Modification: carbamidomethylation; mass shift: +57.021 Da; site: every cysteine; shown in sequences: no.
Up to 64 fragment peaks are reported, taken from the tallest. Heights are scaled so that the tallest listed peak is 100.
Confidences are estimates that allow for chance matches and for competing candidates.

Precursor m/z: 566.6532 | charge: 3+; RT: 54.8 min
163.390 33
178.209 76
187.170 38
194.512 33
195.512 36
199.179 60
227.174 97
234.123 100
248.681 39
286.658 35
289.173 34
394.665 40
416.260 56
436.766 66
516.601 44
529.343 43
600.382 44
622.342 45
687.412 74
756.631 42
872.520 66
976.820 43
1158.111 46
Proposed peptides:
  LLLPSAADTESALLQR [90%]
Molecular formula: C74H128N20O25; Calculated monoisotopic mass: 1696.9359 Da; Backbone bonds with an ion: 5 of 15; From protein: DNA polymerase III subunit gamma/tau (dnaX, I7GFL4); Organism: Mycolicibacterium smegmatis; Observed mass: 1696.938 Da; Residues whose order the peaks leave open: L3-E10, L14-R16
Fragment ions:
199.179 a2
227.174 b2
416.260 y3
529.343 y4
600.382 y5
687.412 y6

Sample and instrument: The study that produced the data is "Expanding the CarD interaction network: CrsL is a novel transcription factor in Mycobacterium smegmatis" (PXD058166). Species of origin: Mycolicibacterium smegmatis. The sample: material: cells; genotype: CarD-FLAG; treatment: anhydrotetracycline induction; dose: 1 ng/mL anhydrotetracycline; time: stationary phase (24 h); medium: Middlebrook 7H9 with 0.2% glycerol and 0.05% Tween 80; extract: anti-FLAG immunoprecipitation eluate. The digest was prepared with trypsin. Acquisition details: instrument Orbitrap Fusion Lumos, fragmentation HCD.